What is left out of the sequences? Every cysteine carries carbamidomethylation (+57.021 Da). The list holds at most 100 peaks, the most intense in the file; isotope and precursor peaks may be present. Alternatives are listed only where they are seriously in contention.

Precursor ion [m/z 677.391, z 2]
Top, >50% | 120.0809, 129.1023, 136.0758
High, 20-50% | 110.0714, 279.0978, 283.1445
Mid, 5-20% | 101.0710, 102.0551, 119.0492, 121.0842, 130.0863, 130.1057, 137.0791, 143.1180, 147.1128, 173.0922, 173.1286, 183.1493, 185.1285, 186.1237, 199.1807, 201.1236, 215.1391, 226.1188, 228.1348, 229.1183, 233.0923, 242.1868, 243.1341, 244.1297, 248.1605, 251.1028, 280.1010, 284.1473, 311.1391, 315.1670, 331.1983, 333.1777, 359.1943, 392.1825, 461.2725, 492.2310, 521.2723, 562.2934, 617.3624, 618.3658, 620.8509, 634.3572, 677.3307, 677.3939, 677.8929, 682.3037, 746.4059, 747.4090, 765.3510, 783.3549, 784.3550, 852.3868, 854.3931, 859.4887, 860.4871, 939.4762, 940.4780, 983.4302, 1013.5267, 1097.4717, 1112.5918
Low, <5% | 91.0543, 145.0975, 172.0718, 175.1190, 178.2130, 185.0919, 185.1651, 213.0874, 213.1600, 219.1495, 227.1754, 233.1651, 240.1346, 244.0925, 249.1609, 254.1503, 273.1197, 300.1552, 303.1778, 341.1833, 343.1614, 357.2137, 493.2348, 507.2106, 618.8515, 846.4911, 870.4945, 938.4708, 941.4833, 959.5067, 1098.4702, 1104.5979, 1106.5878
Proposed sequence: unidentified

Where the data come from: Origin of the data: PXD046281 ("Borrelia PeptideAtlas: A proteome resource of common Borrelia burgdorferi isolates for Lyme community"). Species of origin: Borreliella burgdorferi. Sample details: run type: fraction series; strain: B31-5A4; extract: total proteome, high pH reversed-phase fractionation; fraction: fraction 7.